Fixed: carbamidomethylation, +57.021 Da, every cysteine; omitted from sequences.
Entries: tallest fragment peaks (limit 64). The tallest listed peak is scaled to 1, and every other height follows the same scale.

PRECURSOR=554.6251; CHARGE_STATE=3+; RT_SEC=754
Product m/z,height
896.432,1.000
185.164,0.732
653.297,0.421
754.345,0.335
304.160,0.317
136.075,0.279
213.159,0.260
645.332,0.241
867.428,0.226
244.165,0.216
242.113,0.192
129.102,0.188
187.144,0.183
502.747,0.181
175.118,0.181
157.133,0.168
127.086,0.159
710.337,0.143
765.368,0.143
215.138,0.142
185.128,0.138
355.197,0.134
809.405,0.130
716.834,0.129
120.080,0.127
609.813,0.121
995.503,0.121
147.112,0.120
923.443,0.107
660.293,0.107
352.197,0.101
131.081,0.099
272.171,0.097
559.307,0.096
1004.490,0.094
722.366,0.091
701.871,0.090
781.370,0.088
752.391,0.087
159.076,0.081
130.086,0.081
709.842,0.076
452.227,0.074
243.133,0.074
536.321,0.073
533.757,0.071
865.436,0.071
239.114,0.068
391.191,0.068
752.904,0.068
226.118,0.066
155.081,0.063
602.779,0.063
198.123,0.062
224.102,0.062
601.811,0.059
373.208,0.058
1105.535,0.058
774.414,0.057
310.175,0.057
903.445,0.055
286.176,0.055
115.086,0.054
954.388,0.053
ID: GTTLALTHITPHDER (prob. 99%)
Elemental formula: C71H116N22O24
Calculated monoisotopic mass: 1660.8533 Da
Matched intensity: 33%
Bonds covered: 11 of 14
Organism: Canis lupus
Neutral mass: 1660.853 Da
Ions assigned: 131.081: a(2) | 159.076: b(2) | 175.118: y(1) | 242.113: b(3)-H2O | 286.176: internal TLA | 304.160: y(2) | 352.197: internal LTH | 355.197: b(4)-H2O | 373.208: b(4) | 502.747: y(8) 2+ | 609.813: y(10) 2+ | 645.332: y(11) 2+ | 653.297: y(5) | 701.871: y(12) 2+ | 752.391: y(13) 2+ | 754.345: y(6) | 867.428: y(7) | 1004.490: y(8) | 1105.535: y(9)

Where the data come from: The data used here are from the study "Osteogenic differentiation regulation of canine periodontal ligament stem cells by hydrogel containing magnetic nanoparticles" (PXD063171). Derived from Canis lupus lupus. Recorded for this sample: material: periodontal ligament stem cells. The sample was digested using trypsin. Spectra from Q Exactive.